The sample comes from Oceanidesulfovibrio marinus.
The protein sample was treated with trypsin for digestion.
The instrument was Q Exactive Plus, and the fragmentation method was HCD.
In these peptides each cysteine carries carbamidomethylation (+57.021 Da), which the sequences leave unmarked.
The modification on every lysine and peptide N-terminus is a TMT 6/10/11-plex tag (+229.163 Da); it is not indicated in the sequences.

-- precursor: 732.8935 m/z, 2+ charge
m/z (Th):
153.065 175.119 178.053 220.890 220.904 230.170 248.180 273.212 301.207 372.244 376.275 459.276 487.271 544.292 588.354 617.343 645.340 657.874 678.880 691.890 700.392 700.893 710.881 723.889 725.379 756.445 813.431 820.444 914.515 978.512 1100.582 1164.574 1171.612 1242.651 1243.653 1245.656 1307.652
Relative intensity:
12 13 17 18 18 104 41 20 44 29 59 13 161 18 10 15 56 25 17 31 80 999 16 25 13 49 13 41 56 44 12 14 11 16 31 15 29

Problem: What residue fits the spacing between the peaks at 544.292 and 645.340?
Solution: Between the peaks lies a gap of 101.048, matching threonine (T), for which the residue mass is 101.048.

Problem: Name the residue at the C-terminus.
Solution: Lysine (K)

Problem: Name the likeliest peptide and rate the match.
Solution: AADGTPAM(ox)EK [0.99]

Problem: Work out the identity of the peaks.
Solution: 230.170 -> tag ion, 273.212 -> a1, 301.207 -> b1, 372.244 -> b2, 376.275 -> y1, 459.276 -> a3, 487.271 -> b3, 544.292 -> b4, 588.354 -> y3-CH4SO, 617.343 -> a5, 645.340 -> b5, 700.893 -> prec-CH4SO 2+, 723.889 -> prec-H2O 2+, 756.445 -> y5-CH4SO, 813.431 -> b7, 820.444 -> y5, 914.515 -> y7-CH4SO, 978.512 -> y7, 1100.582 -> y9-CH4SO, 1164.574 -> y9

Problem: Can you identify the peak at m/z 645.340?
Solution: Peak m/z 645.340 -> b5: the first 5 residues (AADGT), charge 1+.

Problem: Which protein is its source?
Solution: Glycine/betaine ABC transporter substrate-binding protein (E8L03_12620, A0ABX6NI35), residues 292 to 301 (shared; other genes: 1).

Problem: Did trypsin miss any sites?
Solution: No, none.